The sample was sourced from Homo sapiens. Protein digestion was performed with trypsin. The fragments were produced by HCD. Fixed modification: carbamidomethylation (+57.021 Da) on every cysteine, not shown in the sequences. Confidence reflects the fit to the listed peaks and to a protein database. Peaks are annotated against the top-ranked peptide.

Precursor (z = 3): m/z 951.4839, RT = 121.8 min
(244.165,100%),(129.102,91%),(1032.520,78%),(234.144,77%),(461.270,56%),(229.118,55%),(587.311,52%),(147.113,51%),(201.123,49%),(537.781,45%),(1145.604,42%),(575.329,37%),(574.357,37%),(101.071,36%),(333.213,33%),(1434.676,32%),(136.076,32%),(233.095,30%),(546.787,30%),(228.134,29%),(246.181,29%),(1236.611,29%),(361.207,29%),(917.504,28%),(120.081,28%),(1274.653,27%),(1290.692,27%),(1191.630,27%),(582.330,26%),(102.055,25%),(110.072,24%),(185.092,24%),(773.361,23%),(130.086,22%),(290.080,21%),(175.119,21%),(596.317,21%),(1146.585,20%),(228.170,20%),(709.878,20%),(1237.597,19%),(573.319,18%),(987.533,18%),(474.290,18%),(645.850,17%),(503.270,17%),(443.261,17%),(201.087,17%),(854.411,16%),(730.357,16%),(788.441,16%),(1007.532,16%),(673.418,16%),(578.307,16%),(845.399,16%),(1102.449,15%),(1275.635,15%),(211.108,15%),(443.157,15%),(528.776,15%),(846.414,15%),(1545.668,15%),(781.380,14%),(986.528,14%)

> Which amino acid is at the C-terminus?
Lysine, K.

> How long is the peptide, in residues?
25 residues.

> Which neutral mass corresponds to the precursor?
Taking the proton mass 1.00728 off the m/z and then multiplying by 3 gives 2851.430 Da.

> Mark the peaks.
101.071 immonium Q; 102.055 a1; 110.072 immonium H; 129.102 y1-H2O; 130.086 y1-NH3; 147.113 y1; 185.092 PS internal; 201.123 a2; 211.108 b2-H2O; 228.134 VQ internal; 228.170 VK internal; 229.118 b2; 234.144 y2; 290.080 CE internal; 333.213 y3; 443.261 y4-H2O; 461.270 y4; 503.270 b9++; 537.781 b10-H2O++; 546.787 b10++; 574.357 y5; 575.329 b5-H2O; 587.311 b11-H2O++; 596.317 b11++; 645.850 b12++; 673.418 y6; 709.878 b13++; 773.361 y13-NH3++; 781.380 b14-NH3++; 788.441 y7; 854.411 b15++; 917.504 y8; 987.533 b9-H2O; 1032.520 y9; 1145.604 y10; 1191.630 b11; 1274.653 y11; 1290.692 b12; 1434.676 y12

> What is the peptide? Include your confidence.
EVVKHPSVESVVQCEIDEDVIQVSK 0.99

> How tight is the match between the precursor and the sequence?
The error is +0.9 ppm relative to the theoretical m/z of 951.4831.